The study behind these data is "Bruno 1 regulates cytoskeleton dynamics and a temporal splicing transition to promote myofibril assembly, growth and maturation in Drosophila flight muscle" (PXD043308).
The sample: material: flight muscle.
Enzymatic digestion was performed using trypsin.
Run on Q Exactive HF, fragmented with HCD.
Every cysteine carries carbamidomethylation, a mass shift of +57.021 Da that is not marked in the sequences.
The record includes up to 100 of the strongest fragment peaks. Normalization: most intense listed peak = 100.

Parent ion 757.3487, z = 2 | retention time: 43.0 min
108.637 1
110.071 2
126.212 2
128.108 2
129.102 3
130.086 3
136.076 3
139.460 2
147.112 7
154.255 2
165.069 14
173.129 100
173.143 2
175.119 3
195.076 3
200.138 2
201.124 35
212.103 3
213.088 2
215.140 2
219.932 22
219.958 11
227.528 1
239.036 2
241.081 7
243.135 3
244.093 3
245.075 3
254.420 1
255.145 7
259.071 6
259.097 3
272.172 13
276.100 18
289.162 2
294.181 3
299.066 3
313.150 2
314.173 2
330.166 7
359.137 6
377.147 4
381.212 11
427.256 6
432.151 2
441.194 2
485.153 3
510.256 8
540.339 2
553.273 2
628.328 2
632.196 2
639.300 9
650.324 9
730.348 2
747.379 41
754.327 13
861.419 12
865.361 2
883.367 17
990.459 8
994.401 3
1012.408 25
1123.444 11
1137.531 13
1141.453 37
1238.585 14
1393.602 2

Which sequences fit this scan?
M(ox)QTFENPPTYNR, fairly confident, 90%

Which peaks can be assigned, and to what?
136.076: imm(Y), 175.119: y1, 212.103: b2-64, 259.071: b2-17, 276.100: b2, 289.162: y2, 313.150: b3-64, 359.137: b3-18, 377.147: b3, 553.273: y4, 650.324: y5, 730.348: y6-17, 747.379: y6, 861.419: y7, 990.459: y8, 1137.531: y9, 1238.585: y10

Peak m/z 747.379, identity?
Ion y6 is the peak at m/z 747.379: the last 6 residues (PPTYNR), charge 1+.